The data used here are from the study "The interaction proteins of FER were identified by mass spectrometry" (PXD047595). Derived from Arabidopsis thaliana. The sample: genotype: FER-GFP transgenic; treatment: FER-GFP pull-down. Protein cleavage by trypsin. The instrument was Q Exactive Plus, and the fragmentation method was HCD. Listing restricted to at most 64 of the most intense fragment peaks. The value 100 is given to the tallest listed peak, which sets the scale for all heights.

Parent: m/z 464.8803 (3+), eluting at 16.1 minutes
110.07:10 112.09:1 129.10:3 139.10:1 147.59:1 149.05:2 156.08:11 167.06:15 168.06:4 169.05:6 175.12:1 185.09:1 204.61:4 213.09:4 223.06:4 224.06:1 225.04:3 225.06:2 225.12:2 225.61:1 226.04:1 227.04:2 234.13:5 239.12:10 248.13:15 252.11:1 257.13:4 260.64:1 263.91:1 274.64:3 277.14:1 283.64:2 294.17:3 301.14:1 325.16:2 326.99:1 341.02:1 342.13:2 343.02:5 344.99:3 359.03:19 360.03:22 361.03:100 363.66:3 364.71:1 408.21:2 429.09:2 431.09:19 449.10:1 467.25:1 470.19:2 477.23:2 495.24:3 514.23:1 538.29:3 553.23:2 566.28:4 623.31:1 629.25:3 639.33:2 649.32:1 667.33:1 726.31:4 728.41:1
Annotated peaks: 156.08 y1 +H, 257.13 y2 +T, 514.23 y4 +EQ, 629.25 y5 +D, 726.31 y6 +P, 363.66 y6²⁺, 294.17 b2 +RH, 147.59 b2²⁺, 408.21 b3 +N, 204.61 b3²⁺, 495.24 b4 +S, 248.13 b4²⁺, 566.28 b5 +A, 283.64 b5²⁺, 667.33 b6 +T, 277.14 b2-NH3, 477.23 b4-H2O, 239.12 b4-H2O²⁺, 274.64 b5-H2O²⁺, 649.32 b6-H2O, 325.16 b6-H2O²⁺, 467.25 a4, 538.29 a5, 639.33 a6, 342.13 int. PDE, 470.19 int. PDEQ, 110.07 immonium H, 112.09 immonium R-NH3
Top candidate: RHNSATPDEQTH (99%)
Chemical formula: C55H85N21O22
Calculated mass: 1391.6178 Da
Precursor error: +0.9 ppm
Intensity explained: 29%
Bond coverage: 9 of 11
Neutral mass: 1391.619 Da
Stretches of unproven order: R1-H2, E9-Q10